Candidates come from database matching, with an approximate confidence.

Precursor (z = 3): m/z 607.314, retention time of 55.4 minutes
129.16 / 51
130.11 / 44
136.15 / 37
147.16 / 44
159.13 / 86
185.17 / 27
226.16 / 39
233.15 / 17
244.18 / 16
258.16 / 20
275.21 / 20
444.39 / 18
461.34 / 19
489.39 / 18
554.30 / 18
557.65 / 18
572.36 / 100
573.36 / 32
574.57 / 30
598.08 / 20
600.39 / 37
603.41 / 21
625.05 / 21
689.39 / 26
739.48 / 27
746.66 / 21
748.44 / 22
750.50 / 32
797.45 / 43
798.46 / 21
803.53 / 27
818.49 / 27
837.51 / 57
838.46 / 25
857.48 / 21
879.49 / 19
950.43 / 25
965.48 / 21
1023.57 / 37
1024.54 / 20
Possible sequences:
* KDASGLPQWSSQFLQK (high)
Monoisotopic mass: 1818.9264 Da; Matched intensity: 57%; Organism: Mus musculus; Observed mass: 1818.920 Da; Residues whose order the peaks leave open: K1-D2, A3-L6, P7-Q8, S11-L14
Explained peaks:
mz,ion
129.16,y1-H2O
147.16,y1
159.13,Imm-W
226.16,b2-H2O
244.18,b2
258.16,y2-NH3
275.21,y2
554.30,b6-H2O
572.36,b6
573.36,b6 M+1
625.05,y10^2
750.50,y6
797.45,b8
798.46,b8 M+1
837.51,y7
838.46,y7 M+1
965.48,b9-H2O
1023.57,y8
1024.54,y8 M+1

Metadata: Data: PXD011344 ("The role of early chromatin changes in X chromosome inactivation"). Derived from Mus musculus. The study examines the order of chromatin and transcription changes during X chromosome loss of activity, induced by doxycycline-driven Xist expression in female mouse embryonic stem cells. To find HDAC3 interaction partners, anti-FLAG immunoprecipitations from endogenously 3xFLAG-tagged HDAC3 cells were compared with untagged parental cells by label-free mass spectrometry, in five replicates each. Experimental condition: strain: TX1072 female embryonic stem cell line or derived clone; material: embryonic stem cell nuclear extract; extract: anti-FLAG immunoprecipitation, on-bead digest. Proteins were subjected to digestion with trypsin. Run on Orbitrap Fusion, fragmented with HCD. MS2 resolution: low (0.5 m/z tolerance).